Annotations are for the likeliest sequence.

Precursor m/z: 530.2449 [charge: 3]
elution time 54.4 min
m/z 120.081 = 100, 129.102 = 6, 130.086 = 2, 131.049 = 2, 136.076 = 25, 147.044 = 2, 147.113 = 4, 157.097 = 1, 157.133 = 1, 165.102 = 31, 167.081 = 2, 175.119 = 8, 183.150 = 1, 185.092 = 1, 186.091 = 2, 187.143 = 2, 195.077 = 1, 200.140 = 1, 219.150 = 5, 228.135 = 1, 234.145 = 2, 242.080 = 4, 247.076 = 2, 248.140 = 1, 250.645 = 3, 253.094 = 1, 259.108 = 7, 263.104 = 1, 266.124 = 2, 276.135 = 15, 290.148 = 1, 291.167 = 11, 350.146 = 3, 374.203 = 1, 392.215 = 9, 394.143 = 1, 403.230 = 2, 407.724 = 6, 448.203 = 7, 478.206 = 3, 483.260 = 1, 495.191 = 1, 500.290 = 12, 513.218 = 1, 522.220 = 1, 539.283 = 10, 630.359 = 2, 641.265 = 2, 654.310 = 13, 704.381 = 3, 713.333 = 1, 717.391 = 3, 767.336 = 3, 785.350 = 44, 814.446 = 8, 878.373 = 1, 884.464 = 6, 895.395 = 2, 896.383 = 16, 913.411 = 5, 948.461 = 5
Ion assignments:
| m/z | ion |
|---|---|
| 120.08 | imm. F |
| 136.08 | imm. Y |
| 175.12 | y1 |
| 250.65 | y4^2+ |
| 290.15 | y2 |
| 350.15 | internal-PDH |
| 403.23 | y3 |
| 478.21 | internal-PDHQ |
| 483.26 | y4-NH3 |
| 495.19 | b4-H2O |
| 500.29 | y4 |
| 513.22 | b4 |
| 641.27 | b5 |
| 704.38 | y6 |
| 713.33 | y12^2+ |
| 884.46 | y8-CH4SO |
| 948.46 | y8 |
Interpretation: YPDHQPM[Oxidation]GFPLDR
Assignment confidence: 0.99
Other candidates: none close
Formula: C71H101N19O21S
Calculated mass: 1587.7140 Da
Precursor mass error: -0.7 ppm
Backbone bonds with an ion: 8 of 12
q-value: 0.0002
Stretches of unproven order: P2-H4, P6-M7, G8-F9

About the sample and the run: The digesting enzyme was trypsin. Data were collected on Q Exactive HF.